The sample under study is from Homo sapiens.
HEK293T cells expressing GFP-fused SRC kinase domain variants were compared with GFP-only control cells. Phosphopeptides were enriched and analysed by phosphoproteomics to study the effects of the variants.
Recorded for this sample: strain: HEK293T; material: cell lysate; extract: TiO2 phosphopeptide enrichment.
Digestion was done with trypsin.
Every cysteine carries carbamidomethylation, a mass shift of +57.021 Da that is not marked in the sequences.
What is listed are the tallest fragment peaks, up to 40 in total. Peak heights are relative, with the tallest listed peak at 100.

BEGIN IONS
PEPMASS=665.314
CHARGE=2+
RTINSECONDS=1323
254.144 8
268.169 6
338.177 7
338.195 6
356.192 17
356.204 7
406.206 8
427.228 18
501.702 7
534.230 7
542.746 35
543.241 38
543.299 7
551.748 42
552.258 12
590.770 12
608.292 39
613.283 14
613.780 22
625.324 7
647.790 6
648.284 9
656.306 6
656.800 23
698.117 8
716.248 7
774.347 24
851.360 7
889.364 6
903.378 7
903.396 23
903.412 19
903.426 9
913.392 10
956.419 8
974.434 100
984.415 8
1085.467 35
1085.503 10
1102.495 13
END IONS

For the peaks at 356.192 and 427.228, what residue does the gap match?
That is a gap of 71.036, so it matches alanine (A) (residue mass 71.037).

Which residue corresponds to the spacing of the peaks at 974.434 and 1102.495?
A residue mass of 128.059, that of glutamine (Q), matches the observed gap of 128.061.

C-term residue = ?
K = lysine.

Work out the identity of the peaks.
356.192 [b3] | 427.228 [b4] | 542.746 [y8-H2O 2+] | 543.241 [y8-NH3 2+] | 551.748 [y8 2+] | 608.292 [y9 2+] | 656.306 [precursor-H2O 2+] | 656.800 [precursor-NH3 2+] | 774.347 [y5] | 903.396 [y6] | 956.419 [y7-H2O] | 974.434 [y7] | 1085.467 [y8-NH3] | 1102.495 [y8]

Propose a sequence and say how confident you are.
NLQAEY(ph)DRLK (confidence 99%)